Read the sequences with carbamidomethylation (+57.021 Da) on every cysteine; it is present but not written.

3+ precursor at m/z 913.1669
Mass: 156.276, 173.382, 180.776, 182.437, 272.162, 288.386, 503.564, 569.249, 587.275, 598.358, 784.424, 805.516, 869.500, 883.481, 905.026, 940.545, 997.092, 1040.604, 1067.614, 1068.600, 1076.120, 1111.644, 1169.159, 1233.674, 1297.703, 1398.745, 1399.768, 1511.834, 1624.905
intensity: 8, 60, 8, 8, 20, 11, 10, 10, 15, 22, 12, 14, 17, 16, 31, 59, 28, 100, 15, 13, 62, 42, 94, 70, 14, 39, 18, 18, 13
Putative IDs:
1. SALQ[Deamidated]N[Deamidated]AASIAALLLTTEALVADKPEPK - 99%
Modifications: deamidation on Q4 and deamidation on N5
Precursor mass error: -0.3 ppm
Share of listed intensity explained: 81%
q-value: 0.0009
Source protein: Chaperonin GroEL (groEL2, A0A0D8FX83)
Position in protein: 501-527
Neutral mass: 2736.479 Da
Labelled peaks:
- y5, 598.36
- y7, 784.42
- y8, 883.48
- y10, 1067.61
- y12, 1297.70
- y13, 1398.75
- y14, 1511.83
- y15, 1624.91
- y16²⁺, 869.50
- y17²⁺, 905.03
- y18²⁺, 940.55
- y19²⁺, 997.09
- y20²⁺, 1040.60
- y21²⁺, 1076.12
- y22²⁺, 1111.64
- y23²⁺, 1169.16
- y24²⁺, 1233.67
- b3, 272.16
- b6, 587.28

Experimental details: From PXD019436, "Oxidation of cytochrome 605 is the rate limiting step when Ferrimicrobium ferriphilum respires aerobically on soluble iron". The specimen is from Ferrimicrobium acidiphilum DSM 19497. Sample details: strain: DSM 19497; material: cells. Proteolysis was carried out with trypsin. Spectra were acquired by HCD fragmentation; the instrument was Orbitrap Fusion.